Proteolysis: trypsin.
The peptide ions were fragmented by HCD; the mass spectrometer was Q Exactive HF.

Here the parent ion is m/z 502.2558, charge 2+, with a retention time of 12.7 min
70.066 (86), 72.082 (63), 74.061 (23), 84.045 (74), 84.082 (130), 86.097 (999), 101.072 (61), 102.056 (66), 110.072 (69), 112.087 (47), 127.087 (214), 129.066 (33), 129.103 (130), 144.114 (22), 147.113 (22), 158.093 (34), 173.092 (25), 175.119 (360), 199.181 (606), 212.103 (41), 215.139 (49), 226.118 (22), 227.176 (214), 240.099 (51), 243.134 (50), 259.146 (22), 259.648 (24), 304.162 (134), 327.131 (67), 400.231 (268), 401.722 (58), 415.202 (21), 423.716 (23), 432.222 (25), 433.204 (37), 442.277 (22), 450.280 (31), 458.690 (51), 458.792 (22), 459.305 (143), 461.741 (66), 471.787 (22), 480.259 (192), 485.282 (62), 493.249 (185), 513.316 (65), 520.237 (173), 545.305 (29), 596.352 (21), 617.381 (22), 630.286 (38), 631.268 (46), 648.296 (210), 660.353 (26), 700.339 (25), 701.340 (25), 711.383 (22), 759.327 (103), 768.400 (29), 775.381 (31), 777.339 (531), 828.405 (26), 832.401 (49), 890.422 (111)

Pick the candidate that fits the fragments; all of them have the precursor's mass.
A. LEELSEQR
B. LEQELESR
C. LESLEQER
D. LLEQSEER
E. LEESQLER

D
The number of matched b and y ions is 5 for A, 3 for B, 6 for C, 8 for D and 6 for E.

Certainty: 0.99
Peak annotations: 86.097 = immonium L/I, 199.181 = a2, 777.339 = y6, 175.119 = y1, 227.176 = b2, 648.296 = y5, 493.249 = precursor-H2O 2+, 520.237 = y4, 304.162 = y2, 890.422 = y7, 759.327 = y6-H2O, 84.045 = immonium E-H2O, 102.056 = immonium E, 101.072 = immonium Q, 243.134 = internal-LE, 215.139 = internal-LE-CO, 112.087 = immonium R-NH3, 631.268 = y5-NH3, 630.286 = y5-H2O, 433.204 = y3, 158.093 = y1-NH3